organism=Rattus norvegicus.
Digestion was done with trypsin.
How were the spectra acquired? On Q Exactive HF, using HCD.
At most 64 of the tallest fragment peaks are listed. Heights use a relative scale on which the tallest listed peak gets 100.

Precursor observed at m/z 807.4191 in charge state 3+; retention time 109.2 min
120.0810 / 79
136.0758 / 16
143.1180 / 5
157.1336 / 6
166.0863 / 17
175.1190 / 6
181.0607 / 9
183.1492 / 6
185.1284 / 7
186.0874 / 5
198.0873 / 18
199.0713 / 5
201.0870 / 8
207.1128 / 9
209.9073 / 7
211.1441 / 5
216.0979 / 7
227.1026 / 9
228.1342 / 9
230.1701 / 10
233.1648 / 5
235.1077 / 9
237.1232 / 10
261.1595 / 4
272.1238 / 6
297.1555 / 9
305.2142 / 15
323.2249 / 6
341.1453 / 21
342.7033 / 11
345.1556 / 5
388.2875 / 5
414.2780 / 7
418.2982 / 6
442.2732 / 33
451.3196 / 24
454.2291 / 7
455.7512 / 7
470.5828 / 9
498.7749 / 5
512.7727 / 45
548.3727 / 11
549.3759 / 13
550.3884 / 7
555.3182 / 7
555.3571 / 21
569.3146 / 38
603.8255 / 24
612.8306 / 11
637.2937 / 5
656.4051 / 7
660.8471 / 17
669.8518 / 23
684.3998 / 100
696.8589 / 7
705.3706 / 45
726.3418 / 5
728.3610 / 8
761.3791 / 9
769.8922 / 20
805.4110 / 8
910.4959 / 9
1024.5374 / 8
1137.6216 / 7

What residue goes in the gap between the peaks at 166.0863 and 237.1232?
The match is alanine (A): gap 71.0369, residue mass 71.0371.

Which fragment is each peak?
166.0863 is y1 +F, 237.1232 is y2 +A, 442.2732 is b1 +(+304.21)-H, 555.3571 is b2 +L, 684.3998 is b3 +E, 342.7033 is b3++, 910.4959 is b5 +PE, 455.7512 is b5++, 1024.5374 is b6 +N, 512.7727 is b6++, 1137.6216 is b7 +L, 569.3146 is b7++, 612.8306 is b8++ +S, 669.8518 is b9++ +N, 705.3706 is b10++ +A, 769.8922 is b11++ +E, 805.4110 is b12++ +A, 603.8255 is b8-H2O++, 660.8471 is b9-H2O++, 696.8589 is b10-NH3++, 761.3791 is b11-NH3++, 414.2780 is a1, 656.4051 is a3, 157.1336 is LA-CO internal, 185.1284 is LA internal, 186.0874 is NA internal, 198.0873 is QS-H2O internal, 201.0870 is AE internal, 207.1128 is SF-CO internal, 216.0979 is QS internal, 227.1026 is EP internal, 228.1342 is NL internal, 233.1648 is FL-CO internal, 235.1077 is SF internal, 261.1595 is FL internal, 272.1238 is AEA internal, 341.1453 is PEN internal, 454.2291 is PENL internal, 120.0810 is imm. F, 305.2142 is whole tag

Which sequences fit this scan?
(+304.21)-HLEPENLSNAEAVQSFLAF (99%)

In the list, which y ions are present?
y1 and y2.

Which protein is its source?
Microsomal triglyceride transfer protein large subunit (Mttp, D4A1W8), residues 314 to 332.